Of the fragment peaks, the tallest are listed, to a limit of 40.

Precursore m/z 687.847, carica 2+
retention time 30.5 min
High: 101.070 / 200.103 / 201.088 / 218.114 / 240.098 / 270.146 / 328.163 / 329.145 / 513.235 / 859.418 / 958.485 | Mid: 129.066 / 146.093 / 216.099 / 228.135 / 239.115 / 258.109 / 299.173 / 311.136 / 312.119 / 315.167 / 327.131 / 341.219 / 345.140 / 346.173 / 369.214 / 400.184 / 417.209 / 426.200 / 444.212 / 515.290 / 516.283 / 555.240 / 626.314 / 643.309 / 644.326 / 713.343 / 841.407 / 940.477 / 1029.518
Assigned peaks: y2 218.114, y3 346.173, y4 417.209, y5 516.283, b5 515.290, b6 644.326, b8 859.418, b9 958.485, b10 1029.518, y2-H2O 200.103, y2-NH3 201.088, y3-H2O 328.163, y3-NH3 329.145, y4-NH3 400.184, b3-H2O 270.146, b4-H2O 369.214, b6-H2O 626.314, b7-H2O 713.343, b8-H2O 841.407, b9-H2O 940.477, internal SQ 216.099, internal VQ 228.135, internal QE-H2O 240.098, internal QE 258.109, internal QVA 299.173, internal SVQ 315.167, internal QES-H2O 327.131, internal QES 345.140, internal SVQE 444.212, Q immonium 101.070
Ranked matches:
- LSSVQESQVAQQA [confident, 99%]
Modified residues: none
Chemical formula: C56H95N17O23
Monoisotopic mass: 1373.6787 Da
Matched intensity: 86%
Cleavages seen: 6 of 12
Organism: Homo sapiens
Precursor neutral mass: 1373.679 Da
Stretches of unproven order: L1-Q5, S7-Q8, Q12-A13

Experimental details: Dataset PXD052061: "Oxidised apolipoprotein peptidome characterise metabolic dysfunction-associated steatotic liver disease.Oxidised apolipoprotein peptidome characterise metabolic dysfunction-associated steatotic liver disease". The sample material stems from Homo sapiens. Experimental condition: material: serum. Data were acquired on peptides that had not been treated with a protease. The experiment used Q Exactive as its mass spectrometer.